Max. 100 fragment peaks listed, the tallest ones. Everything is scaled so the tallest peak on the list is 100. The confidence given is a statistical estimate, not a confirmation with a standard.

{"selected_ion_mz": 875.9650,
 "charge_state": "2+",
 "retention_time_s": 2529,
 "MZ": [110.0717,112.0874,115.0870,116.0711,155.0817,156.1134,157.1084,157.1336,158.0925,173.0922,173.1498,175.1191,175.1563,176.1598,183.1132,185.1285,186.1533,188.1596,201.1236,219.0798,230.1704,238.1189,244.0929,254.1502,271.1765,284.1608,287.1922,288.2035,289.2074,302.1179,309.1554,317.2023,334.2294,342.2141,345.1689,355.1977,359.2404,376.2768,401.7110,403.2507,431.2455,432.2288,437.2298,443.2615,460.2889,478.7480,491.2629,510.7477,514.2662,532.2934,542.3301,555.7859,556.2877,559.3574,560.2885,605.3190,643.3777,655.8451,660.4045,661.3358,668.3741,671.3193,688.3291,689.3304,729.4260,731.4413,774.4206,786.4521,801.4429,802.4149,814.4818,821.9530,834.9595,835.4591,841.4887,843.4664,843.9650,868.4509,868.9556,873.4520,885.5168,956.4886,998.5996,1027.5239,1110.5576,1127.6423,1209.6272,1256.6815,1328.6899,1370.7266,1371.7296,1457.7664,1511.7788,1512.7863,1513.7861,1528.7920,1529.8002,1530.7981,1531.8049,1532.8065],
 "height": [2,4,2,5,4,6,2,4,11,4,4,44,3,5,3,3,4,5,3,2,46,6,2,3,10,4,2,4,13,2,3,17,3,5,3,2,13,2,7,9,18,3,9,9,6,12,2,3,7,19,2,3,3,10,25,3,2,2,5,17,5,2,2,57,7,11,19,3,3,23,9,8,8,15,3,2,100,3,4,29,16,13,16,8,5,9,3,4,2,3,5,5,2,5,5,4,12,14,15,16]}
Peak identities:
imm(R-17)	112.0874
y1-18	157.1084
y1-17	158.0925
y1	175.1191
whole tag	230.1704
y2-17	271.1765
y2	288.2035
a1	289.2074
b1	317.2023
y3-17	342.2141
y3	359.2404
a2	403.2507
b2	431.2455
y4-17	443.2615
y4	460.2889
a3	532.2934
y5-17	542.3301
y5	559.3574
b3	560.2885
y6-17	643.3777
y6	660.4045
a4	661.3358
b4-18	671.3193
b4	689.3304
y7	731.4413
a5	774.4206
b5	802.4149
y8-64	814.4818
precursor-64^2	843.9650
b6	873.4520
y9-64	885.5168
b7-64	956.4886
y10-64	998.5996
b8-64	1027.5239
y11-64	1127.6423
y12-64	1256.6815
b11-64	1328.6899
y13-64	1370.7266
y13-64+i	1371.7296
Possible peptides:
  (+229.16)-SNEEIAM(+15.99)ATVTALR [secure]
Mods: a TMT 6/10/11-plex tag on the N-terminus and oxidation on M7
Molecular formula: C70[13C]4H128N19[15N]O26S
Mass error: +1.2 ppm
Explained intensity: 68%
Bond coverage: 13 of 13
Observed mass: 1749.915 Da
Specificity: one end was not made by the enzyme
Order not shown by the fragments: none

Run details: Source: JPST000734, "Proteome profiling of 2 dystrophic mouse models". The sample originates from Mus musculus. Recorded for this sample: strain: C57BL/6 background; material: tibialis anterior muscle; health: mixed: healthy and Duchenne muscular dystrophy models; time: 80 weeks of age; multiplexed genotypes: wild type, mdx, mdx52 (3 mice each); fraction: IEF fraction 47. Proteolysis was carried out with trypsin. The instrument in this experiment was Q Exactive; ions were fragmented by HCD.